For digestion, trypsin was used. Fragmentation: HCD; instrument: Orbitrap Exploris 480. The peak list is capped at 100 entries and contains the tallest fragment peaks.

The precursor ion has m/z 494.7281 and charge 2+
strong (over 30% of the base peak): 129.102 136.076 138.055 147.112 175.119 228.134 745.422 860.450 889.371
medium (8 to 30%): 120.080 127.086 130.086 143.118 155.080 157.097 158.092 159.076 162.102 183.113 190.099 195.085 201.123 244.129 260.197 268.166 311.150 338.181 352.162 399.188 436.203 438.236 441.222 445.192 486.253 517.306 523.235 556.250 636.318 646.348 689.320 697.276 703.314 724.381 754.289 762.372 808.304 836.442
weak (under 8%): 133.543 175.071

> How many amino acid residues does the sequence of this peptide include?
8 amino acid residues.

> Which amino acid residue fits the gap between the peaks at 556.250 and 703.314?
The observed gap, 147.064, agrees with the residue mass of phenylalanine (F), 147.068.

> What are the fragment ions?
y1 +R (175.119), y3 +HE (441.222), y4 +D (556.250), y5 +F (703.314), y5++ (352.162), y7 +GE (889.371), y7++ (445.192), b2 +VG (157.097), y1-NH3 (158.092), a2 (129.102), imm F (120.080)

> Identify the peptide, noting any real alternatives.
VGEFDHER (very strong)
Apparently also in the isolation window: KDVEIASAR [z=2] - b2 (244.129), y5 (517.306), y6 (646.348), y7 (745.422), y8 (860.450)